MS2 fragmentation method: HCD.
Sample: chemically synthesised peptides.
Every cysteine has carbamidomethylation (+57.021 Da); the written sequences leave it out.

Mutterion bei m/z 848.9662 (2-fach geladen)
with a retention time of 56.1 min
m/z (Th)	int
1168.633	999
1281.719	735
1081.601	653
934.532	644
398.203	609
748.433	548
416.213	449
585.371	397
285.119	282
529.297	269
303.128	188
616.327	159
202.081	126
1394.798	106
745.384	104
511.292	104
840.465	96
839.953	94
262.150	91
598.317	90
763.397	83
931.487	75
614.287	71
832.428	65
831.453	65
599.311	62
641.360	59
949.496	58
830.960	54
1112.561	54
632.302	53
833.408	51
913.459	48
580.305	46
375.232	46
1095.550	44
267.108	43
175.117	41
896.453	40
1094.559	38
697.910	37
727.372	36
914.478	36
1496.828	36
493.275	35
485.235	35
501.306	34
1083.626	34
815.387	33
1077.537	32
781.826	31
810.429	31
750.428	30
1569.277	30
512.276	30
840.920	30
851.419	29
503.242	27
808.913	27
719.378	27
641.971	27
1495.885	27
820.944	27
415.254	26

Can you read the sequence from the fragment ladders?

The precursor at m/z 848.9662 with charge 2+ has a neutral mass of 1695.918 Da.

y ions, from the C-terminus, starting at water plus a proton (19.018):
y1 175.117: +156.099 = R
y2 262.150: +87.033 = S
y3 375.232: +113.082 = L/I
y5 585.371: +210.139 = a gap, perhaps L/I + P
y6 748.433: +163.062 = Y
y? 934.532: +186.099 = a gap, perhaps W, or S + V
y? 1081.601: +147.069 = F
y? 1168.633: +87.032 = S
y? 1281.719: +113.086 = L/I
y? 1394.798: +113.079 = L/I
Going from the last y ion to the whole peptide (MH+): 302.13 = a gap (residues unknown)

b ladder (N-terminus first), start = proton (1.007):
b2 202.081: +201.074 = a gap, perhaps N + S
b3 303.128: +101.047 = T
b4 416.213: +113.085 = L/I
b5 529.297: +113.084 = L/I
b6 616.327: +87.030 = S
b7 763.397: +147.070 = F
b? 949.496: +186.099 = a gap, perhaps W, or S + V
b? 1112.561: +163.065 = Y

Combined: <201.074>TLLSF<186.099>Y<210.139>LSR. These steps give only the mass of each gap. Leu and Ile weigh the same, so both are written L.

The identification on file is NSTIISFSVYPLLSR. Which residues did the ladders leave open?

201.074 = NS (calculated 201.075)
186.099 = SV (calculated 186.100)
210.139 = PL (calculated 210.137)
Peptide mass: 1695.920 Da (calculated).

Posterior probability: 99%
Assignments: 175.12 -> y1 | 202.08 -> b2 | 262.15 -> y2 | 285.12 -> b3-18 | 303.13 -> b3 | 375.23 -> y3 | 398.20 -> b4-18 | 415.25 -> y7-18^2+ | 416.21 -> b4 | 529.30 -> b5 | 585.37 -> y5 | 598.32 -> b6-18 | 616.33 -> b6 | 641.36 -> y11^2+ | 697.91 -> y12^2+ | 745.38 -> b7-18 | 748.43 -> y6 | 763.40 -> b7 | 833.41 -> b8-17 | 839.95 -> prec-18^2+ | 931.49 -> b9-18 | 934.53 -> y8 | 949.50 -> b9 | 1081.60 -> y9 | 1094.56 -> b10-18 | 1112.56 -> b10 | 1168.63 -> y10 | 1281.72 -> y11 | 1394.80 -> y12